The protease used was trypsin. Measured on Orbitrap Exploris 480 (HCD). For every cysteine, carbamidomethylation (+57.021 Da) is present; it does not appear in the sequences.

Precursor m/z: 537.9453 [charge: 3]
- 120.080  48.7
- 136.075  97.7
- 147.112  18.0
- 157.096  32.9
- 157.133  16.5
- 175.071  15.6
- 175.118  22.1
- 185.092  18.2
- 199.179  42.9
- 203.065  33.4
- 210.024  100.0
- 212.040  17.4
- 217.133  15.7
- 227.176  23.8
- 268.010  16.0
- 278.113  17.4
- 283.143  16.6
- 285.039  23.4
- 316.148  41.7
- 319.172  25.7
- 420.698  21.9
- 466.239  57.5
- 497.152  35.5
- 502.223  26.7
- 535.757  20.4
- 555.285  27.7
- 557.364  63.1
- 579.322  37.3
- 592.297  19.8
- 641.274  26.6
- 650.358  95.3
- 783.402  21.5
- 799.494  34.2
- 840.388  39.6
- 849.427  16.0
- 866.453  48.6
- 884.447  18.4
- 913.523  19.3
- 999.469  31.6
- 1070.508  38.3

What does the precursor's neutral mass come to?
Applying (m/z − 1.00728) × 3 yields 1610.814 Da.

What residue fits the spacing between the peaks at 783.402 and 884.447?
The observed gap, 101.045, agrees with the residue mass of threonine (T), 101.048.

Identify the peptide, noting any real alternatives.
SDLLLADTDLAEAHK
Posterior probability: 0.99

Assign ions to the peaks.
y1 147.112
a2 175.071
b2 203.065
b3 316.148
y4-H2O 466.239
y10++ 535.757
y5 555.285
y11++ 592.297
y6-H2O 650.358
y7 783.402
y8 884.447
y9 999.469
y10 1070.508

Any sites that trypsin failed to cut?
None were missed.

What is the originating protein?
Ubiquitin carboxyl-terminal hydrolase (ubh-2, Q8MNY0), residues 135 to 149.

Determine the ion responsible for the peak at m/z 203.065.
For m/z 203.065, the assignment is b2: the first 2 residues (SD), charge 1+.